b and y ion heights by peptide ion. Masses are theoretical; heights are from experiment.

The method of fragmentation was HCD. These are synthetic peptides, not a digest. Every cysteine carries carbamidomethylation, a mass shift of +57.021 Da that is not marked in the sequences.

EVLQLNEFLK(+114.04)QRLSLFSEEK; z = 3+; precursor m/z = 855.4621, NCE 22
147.113 : 3 [y1]
229.118 : 31 [b2]
276.155 : 4 [y2]
342.202 : 14 [b3]
470.261 : 19 [b4]
554.803 : 7 [y9++]
583.345 : 16 [b5]
618.833 : 12 [y10++]
697.388 : 4 [b6]
739.902 : 21 [y11++]
796.444 : 14 [y12++]
826.430 : 7 [b7]
839.415 : 4 [y7]
863.486 : 6 [b13++]
869.978 : 23 [y13++]
934.499 : 26 [y14++]
991.521 : 100 [y15++]
1048.063 : 99 [y16++]
1112.092 : 65 [y17++]
1168.634 : 52 [y18++]

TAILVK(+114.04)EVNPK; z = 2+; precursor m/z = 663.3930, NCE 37
147.113 : 13 [y1]
173.092 : 100 [b2]
244.166 : 68 [y2]
286.176 : 85 [b3]
358.208 : 52 [y3]
399.260 : 18 [b4]
414.732 : 6 [y6++]
457.277 : 33 [y4]
464.267 : 17 [y7++]
498.329 : 3 [b5]
520.809 : 6 [y8++]
577.351 : 1 [y9++]
586.320 : 45 [y5]
740.466 : 1 [b6]
828.457 : 82 [y6]
927.526 : 64 [y7]
1040.610 : 46 [y8]
1153.694 : 8 [y9]

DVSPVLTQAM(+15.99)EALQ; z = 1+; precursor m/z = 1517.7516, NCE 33
147.076 : 24 [y1]
215.103 : 7 [b2]
260.160 : 23 [y2]
302.135 : 23 [b3]
331.198 : 10 [y3]
399.187 : 39 [b4]
460.240 : 9 [y4]
498.256 : 71 [b5]
607.276 : 21 [y5]
611.340 : 78 [b6]
678.313 : 17 [y6]
712.388 : 70 [b7]
840.446 : 38 [b8]
907.419 : 13 [y8]
911.483 : 100 [b9]
1058.519 : 14 [b10]
1187.561 : 16 [b11]
1258.598 : 18 [b12]

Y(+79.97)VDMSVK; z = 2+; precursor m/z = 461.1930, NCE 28
147.113 : 20 [y1]
246.181 : 10 [y2]
333.213 : 17 [y3]
343.105 : 14 [b2]
458.132 : 8 [b3]
464.254 : 20 [y4]
579.281 : 100 [y5]
678.349 : 16 [y6]

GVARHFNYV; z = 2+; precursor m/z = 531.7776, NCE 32
118.086 : 3 [y1]
157.097 : 6 [b2]
261.151 : 4 [b5++]
281.150 : 14 [y2]
334.685 : 16 [b6++]
384.235 : 13 [b4]
391.706 : 100 [b7++]
395.193 : 2 [y3]
453.733 : 1 [y7++]
473.238 : 16 [b8++]
521.294 : 28 [b5]
668.363 : 13 [b6]
782.406 : 28 [b7]
835.421 : 2 [y6]
906.458 : 8 [y7]
945.469 : 2 [b8]

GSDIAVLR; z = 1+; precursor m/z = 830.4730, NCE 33
175.119 : 44 [y1]
260.088 : 8 [b3]
288.203 : 8 [y2]
373.172 : 11 [b4]
387.271 : 3 [y3]
444.209 : 30 [b5]
458.309 : 5 [y4]
543.277 : 17 [b6]
571.393 : 100 [y5]
656.361 : 3 [b7]
686.420 : 4 [y6]

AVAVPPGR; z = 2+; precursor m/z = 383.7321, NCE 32
171.113 : 57 [b2]
175.119 : 11 [y1]
213.627 : 18 [y4++]
232.140 : 1 [y2]
242.150 : 44 [b3]
329.193 : 13 [y3]
426.246 : 100 [y4]
525.314 : 13 [y5]
596.352 : 61 [y6]

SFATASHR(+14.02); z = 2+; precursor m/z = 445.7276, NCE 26
189.135 : 16 [y1]
235.108 : 54 [b2]
293.159 : 4 [y5++]
306.145 : 18 [b3]
328.677 : 21 [y6++]
402.212 : 6 [y7++]
413.226 : 22 [y3]
484.263 : 32 [y4]
585.310 : 47 [y5]
656.347 : 100 [y6]
702.321 : 6 [b7]

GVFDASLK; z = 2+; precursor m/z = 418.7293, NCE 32
147.113 : 27 [y1]
157.097 : 40 [b2]
260.197 : 33 [y2]
340.684 : 6 [y6++]
347.229 : 30 [y3]
418.266 : 72 [y4]
533.293 : 59 [y5]
680.361 : 100 [y6]

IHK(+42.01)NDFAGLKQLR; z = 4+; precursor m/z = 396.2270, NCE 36
175.119 : 34 [y1]
251.150 : 47 [b2]
268.153 : 3 [b4++]
272.682 : 20 [y4++]
288.203 : 26 [y2]
325.666 : 6 [b5++]
329.224 : 11 [y5++]
357.735 : 44 [y6++]
393.253 : 49 [y7++]
416.262 : 89 [y3]
421.256 : 30 [b3]
466.787 : 6 [y8++]
490.272 : 3 [y12+++]
535.299 : 9 [b4]
544.357 : 100 [y4]
650.326 : 18 [b5]
657.441 : 14 [y5]
714.462 : 38 [y6]
785.499 : 13 [y7]

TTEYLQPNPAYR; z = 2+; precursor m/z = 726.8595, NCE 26
175.119 : 2 [y1]
203.103 : 6 [b2]
332.145 : 12 [b3]
338.182 : 2 [y2]
423.217 : 1 [y7++]
495.209 : 12 [b4]
506.272 : 6 [y4]
608.293 : 8 [b5]
620.315 : 2 [y5]
717.368 : 100 [y6]
736.351 : 5 [b6]
845.426 : 36 [y7]
958.510 : 21 [y8]
1121.574 : 12 [y9]
1250.616 : 7 [y10]

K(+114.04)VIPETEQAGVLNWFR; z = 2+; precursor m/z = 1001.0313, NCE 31
175.119 : 5 [y1]
322.187 : 3 [y2]
342.214 : 30 [b2]
455.298 : 100 [b3]
508.267 : 4 [y3]
622.310 : 7 [y4]
681.393 : 2 [b5]
735.394 : 11 [y5]
773.886 : 18 [y13++]
782.441 : 1 [b6]
830.428 : 11 [y14++]
834.462 : 3 [y6]
891.484 : 13 [y7]
911.483 : 1 [b7]
962.521 : 12 [y8]
1039.542 : 2 [b8]
1090.579 : 10 [y9]
1219.622 : 6 [y10]
1266.669 : 1 [b11]
1320.670 : 10 [y11]
1449.712 : 4 [y12]
1546.765 : 100 [y13]
1659.849 : 13 [y14]
1758.917 : 1 [y15]

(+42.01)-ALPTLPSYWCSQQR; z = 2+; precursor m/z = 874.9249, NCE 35
175.119 : 11 [y1]
227.139 : 9 [b2]
303.178 : 2 [y2]
324.192 : 3 [b3]
425.239 : 4 [b4]
431.236 : 2 [y3]
518.268 : 5 [y4]
606.267 : 8 [y9++]
662.809 : 2 [y10++]
678.299 : 10 [y5]
713.333 : 3 [y11++]
864.378 : 12 [y6]
1027.441 : 6 [y7]
1114.474 : 7 [y8]
1211.526 : 100 [y9]
1324.610 : 4 [y10]
1425.658 : 4 [y11]
1522.711 : 3 [y12]

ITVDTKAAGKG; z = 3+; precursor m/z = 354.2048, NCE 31
204.134 : 30 [y2]
215.139 : 21 [b2]
261.156 : 41 [y3]
266.166 : 12 [y6++]
314.207 : 43 [b3]
316.690 : 34 [y7++]
332.193 : 55 [y4]
374.203 : 24 [y8++]
403.230 : 100 [y5]
423.738 : 25 [y9++]
429.234 : 10 [b4]
474.261 : 8 [y10++]
493.287 : 10 [b10++]
531.325 : 34 [y6]
632.373 : 30 [y7]
747.400 : 70 [y8]
846.468 : 5 [y9]